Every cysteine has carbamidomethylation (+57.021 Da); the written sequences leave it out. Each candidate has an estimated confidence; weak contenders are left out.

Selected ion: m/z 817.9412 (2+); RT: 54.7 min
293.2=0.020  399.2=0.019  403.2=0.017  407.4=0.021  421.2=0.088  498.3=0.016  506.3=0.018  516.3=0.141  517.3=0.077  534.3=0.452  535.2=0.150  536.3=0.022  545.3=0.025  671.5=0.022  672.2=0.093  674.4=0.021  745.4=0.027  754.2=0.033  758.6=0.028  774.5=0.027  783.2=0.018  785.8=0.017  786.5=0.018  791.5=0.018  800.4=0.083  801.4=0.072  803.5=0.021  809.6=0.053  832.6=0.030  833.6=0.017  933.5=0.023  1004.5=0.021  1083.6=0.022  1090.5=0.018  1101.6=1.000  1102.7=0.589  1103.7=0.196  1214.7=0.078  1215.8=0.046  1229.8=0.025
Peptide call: YEKIPATSAESAVIR - near certain, 99%
Modified residues: none; Monoisotopic mass: 1633.8675 Da; Precursor error: +0.2 ppm; Intensity explained: 76%; Bond coverage: 7 of 14; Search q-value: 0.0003
Marked peaks: 403.2 = b3-H2O | 421.2 = b3 | 516.3 = b4-H2O | 534.3 = b4 | 535.2 = b4 13C | 545.3 = y5 | 672.2 = y13++ | 745.4 = y7 | 803.5 = b7 | 1004.5 = y10 | 1083.6 = y11-H2O | 1090.5 = b10 | 1101.6 = y11 | 1102.7 = y11 13C | 1214.7 = y12 | 1215.8 = y12 13C

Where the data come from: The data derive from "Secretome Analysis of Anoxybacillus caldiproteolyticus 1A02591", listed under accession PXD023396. The sample was obtained from Thermaerobacillus caldiproteolyticus. The sample: strain: 1A02591; material: culture supernatant (secretome); medium: casein medium (0.3% casein, 0.2% yeast extract, artificial seawater, pH 7.5); time: 12 h growth at 55°C; extract: TCA/acetone precipitated proteins, trypsin digest; genome: JAEILW000000000. Protease for the digest: trypsin. Fragment spectra were generated by CID and measured on LTQ Orbitrap Elite. Fragments were measured at unit resolution, so match them within 0.5 m/z.